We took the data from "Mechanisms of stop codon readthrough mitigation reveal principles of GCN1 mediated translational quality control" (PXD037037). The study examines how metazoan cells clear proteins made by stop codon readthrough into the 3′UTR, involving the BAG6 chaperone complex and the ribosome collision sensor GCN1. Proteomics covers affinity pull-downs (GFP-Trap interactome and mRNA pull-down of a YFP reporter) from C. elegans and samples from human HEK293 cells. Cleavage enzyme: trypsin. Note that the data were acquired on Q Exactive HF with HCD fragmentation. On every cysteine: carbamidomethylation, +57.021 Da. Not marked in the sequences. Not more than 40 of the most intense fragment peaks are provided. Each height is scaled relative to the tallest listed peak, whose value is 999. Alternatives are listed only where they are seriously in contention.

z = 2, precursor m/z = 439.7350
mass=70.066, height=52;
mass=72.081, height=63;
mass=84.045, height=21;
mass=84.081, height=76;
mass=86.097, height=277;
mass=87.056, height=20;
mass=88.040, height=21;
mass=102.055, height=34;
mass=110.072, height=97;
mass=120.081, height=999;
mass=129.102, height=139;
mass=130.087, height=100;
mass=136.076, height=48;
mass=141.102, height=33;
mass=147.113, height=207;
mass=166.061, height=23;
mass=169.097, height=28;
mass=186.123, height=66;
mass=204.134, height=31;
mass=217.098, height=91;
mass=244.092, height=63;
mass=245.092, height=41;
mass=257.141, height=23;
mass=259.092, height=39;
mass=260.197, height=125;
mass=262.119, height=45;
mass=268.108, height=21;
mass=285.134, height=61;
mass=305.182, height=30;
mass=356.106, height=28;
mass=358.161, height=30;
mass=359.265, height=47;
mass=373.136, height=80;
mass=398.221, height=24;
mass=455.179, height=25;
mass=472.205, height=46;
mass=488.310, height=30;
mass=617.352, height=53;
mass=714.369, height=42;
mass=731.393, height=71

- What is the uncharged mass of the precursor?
  Computed: 877.455 Da. Method: (m/z − 1.00728) × 2.

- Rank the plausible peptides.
    FNEEVLK, very high, 98%

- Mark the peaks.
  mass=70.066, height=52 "unknown";
mass=72.081, height=63 "imm. V";
mass=84.045, height=21 "imm. E-H2O";
mass=84.081, height=76 "imm. K-NH3";
mass=86.097, height=277 "imm. L/I";
mass=87.056, height=20 "imm. N";
mass=88.040, height=21 "unknown";
mass=102.055, height=34 "imm. E";
mass=110.072, height=97 "unknown";
mass=120.081, height=999 "imm. F";
mass=129.102, height=139 "y1-H2O";
mass=130.087, height=100 "y1-NH3";
mass=136.076, height=48 "unknown";
mass=141.102, height=33 "unknown";
mass=147.113, height=207 "y1";
mass=166.061, height=23 "unknown";
mass=169.097, height=28 "unknown";
mass=186.123, height=66 "unknown";
mass=204.134, height=31 "unknown";
mass=217.098, height=91 "unknown";
mass=244.092, height=63 "internal-NE";
mass=245.092, height=41 "b2-NH3";
mass=257.141, height=23 "unknown";
mass=259.092, height=39 "internal-EE";
mass=260.197, height=125 "y2";
mass=262.119, height=45 "b2";
mass=268.108, height=21 "unknown";
mass=285.134, height=61 "unknown";
mass=305.182, height=30 "unknown";
mass=356.106, height=28 "unknown";
mass=358.161, height=30 "internal-EEV";
mass=359.265, height=47 "y3";
mass=373.136, height=80 "internal-NEE";
mass=398.221, height=24 "unknown";
mass=455.179, height=25 "unknown";
mass=472.205, height=46 "internal-NEEV";
mass=488.310, height=30 "y4";
mass=617.352, height=53 "y5";
mass=714.369, height=42 "y6-NH3";
mass=731.393, height=71 "y6"